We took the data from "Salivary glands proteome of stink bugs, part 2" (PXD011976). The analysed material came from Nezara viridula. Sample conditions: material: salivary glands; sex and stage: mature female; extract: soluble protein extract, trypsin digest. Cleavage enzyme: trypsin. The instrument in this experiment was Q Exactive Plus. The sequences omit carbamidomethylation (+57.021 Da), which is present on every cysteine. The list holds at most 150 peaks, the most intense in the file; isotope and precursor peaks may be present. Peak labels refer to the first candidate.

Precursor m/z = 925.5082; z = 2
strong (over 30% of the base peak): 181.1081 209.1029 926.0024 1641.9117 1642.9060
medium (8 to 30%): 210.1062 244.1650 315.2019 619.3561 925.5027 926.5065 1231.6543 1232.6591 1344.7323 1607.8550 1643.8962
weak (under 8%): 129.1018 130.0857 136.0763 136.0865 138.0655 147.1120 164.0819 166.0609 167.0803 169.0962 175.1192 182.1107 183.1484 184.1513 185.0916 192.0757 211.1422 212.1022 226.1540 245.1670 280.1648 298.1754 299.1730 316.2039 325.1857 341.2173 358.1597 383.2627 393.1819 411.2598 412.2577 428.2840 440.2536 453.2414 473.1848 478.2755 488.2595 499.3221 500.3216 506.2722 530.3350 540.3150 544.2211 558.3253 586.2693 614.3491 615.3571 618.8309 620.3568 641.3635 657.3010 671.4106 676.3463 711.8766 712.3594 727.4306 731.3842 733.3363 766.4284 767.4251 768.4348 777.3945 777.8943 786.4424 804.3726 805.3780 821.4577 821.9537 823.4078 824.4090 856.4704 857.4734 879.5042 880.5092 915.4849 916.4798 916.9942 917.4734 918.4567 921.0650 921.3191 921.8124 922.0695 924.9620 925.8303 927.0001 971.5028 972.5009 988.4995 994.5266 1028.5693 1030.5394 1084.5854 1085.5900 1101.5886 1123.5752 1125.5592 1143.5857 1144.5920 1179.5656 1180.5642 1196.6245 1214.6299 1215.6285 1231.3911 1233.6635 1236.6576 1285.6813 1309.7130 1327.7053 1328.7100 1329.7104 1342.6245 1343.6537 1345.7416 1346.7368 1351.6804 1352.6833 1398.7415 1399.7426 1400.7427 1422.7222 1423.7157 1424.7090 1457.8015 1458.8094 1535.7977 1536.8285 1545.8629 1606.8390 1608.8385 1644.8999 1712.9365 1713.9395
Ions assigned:
mz,ion
147.1120,y1+ +K
244.1650,y2+ +P
315.2019,y3+ +A
428.2840,y4+ +I
499.3221,y5+ +A
614.3491,y6+ +D
727.4306,y7+ +L
856.4704,y8+ +E
971.5028,y9+ +D
1084.5854,y10+ +I
1231.6543,y11+ +F
1344.7323,y12+ +I
1457.8015,y13+ +I
1641.9117,y15+ +PS
821.4577,y15++
1712.9365,y16+ +A
209.1029,b2+ +HA
393.1819,b4+ +PS
506.2722,b5+ +I
619.3561,b6+ +I
766.4284,b7+ +F
879.5042,b8+ +I
440.2536,b8++
994.5266,b9+ +D
1123.5752,b10+ +E
1236.6576,b11+ +L
618.8309,b11++
1351.6804,b12+ +D
676.3463,b12++
1422.7222,b13+ +A
1535.7977,b14+ +I
1606.8390,b15+ +A
129.1018,y1-H2O+
130.0857,y1-NH3+
226.1540,y2-H2O+
298.1754,y3-NH3+
411.2598,y4-NH3+
1214.6299,y11-NH3+
1327.7053,y12-NH3+
488.2595,b5-H2O+
181.1081,a2+
478.2755,a5+
916.9942,parent-NH3++
925.5027,parent++
167.0803,internal PS-H2O
169.0962,internal AP
185.0916,internal PS
358.1597,internal IDE
473.1848,internal DELD
558.3253,internal PSIIF
671.4106,internal PSIIFI
182.1107,a2+ iso1
210.1062,b2+ iso1
245.1670,y2+ iso1
316.2039,y3+ iso1
500.3216,y5+ iso1
615.3571,y6+ iso1
620.3568,b6+ iso1
767.4251,b7+ iso1
768.4348,b7+ iso2
821.9537,y15++ iso1
857.4734,y8+ iso1
880.5092,b8+ iso1
926.0024,parent++ iso1
926.5065,parent++ iso2
927.0001,parent++ iso3
972.5009,y9+ iso1
1085.5900,y10+ iso1
1215.6285,y11-NH3+ iso1
1232.6591,y11+ iso1
1233.6635,y11+ iso2
1328.7100,y12-NH3+ iso1
1329.7104,y12-NH3+ iso2
1345.7416,y12+ iso1
1346.7368,y12+ iso2
1352.6833,b12+ iso1
1423.7157,b13+ iso1
1424.7090,b13+ iso2
1458.8094,y13+ iso1
1607.8550,b15+ iso1
1642.9060,y15+ iso1
1643.8962,y15+ iso2
1644.8999,y15+ iso3
1713.9395,y16+ iso1
Likeliest peptide: HAPSIIFIDELDAIAPK
Probability correct: 99%
Modifications: none | Monoisotopic mass: 1848.9985 Da | Mass error: +1.8 ppm | From protein: vesicle-fusing ATPase (NEZAVI_LOCUS3624, A0A9P0EA47) | Location: 294-310 | Taxon: Nezara viridula